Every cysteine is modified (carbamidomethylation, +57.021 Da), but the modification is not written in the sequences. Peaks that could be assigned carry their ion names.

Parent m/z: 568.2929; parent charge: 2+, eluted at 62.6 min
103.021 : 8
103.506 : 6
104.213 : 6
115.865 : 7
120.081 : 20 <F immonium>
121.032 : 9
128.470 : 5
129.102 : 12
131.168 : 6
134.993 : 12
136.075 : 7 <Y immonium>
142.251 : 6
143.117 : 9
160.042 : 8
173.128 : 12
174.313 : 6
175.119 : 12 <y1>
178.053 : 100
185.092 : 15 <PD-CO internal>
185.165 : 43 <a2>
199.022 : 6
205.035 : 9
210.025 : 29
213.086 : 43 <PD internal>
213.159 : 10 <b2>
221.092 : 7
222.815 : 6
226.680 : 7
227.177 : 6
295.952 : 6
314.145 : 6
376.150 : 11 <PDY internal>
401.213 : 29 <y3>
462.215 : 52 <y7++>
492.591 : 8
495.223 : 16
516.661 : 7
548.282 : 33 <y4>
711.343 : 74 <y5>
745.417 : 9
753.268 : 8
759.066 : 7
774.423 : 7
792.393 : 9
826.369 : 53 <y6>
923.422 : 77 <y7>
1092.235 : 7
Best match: VLPDYFPER
Confidence in the match: 99%
Mods: none
Elemental formula: C54H78N12O15
Mass error: +0.3 ppm
Matched intensity: 56%
Cleavages seen: 6 of 8
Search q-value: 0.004
Observed mass: 1134.571 Da
Specificity: one end was not made by the enzyme

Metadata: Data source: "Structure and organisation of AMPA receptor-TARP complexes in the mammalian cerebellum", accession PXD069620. The sample originates from Sus scrofa domesticus. Native AMPA receptor complexes were purified from pig cerebellar synaptosomes with a GluA4-selective nanobody and analysed by label-free semi-quantitative proteomics to define core subunit and auxiliary subunit (TARP) composition. Triplicate purifications compared digitonin solubilisation, solubilisation with LMNG, and digitonin solubilisation after immunodepletion of GluA2. Conditions of this sample: material: cerebellar synaptosome AMPA receptor complexes; treatment: GluA4 nanobody (Nb74) pull-down. Cleaved with trypsin. Spectra were recorded on Q Exactive Plus using HCD fragmentation.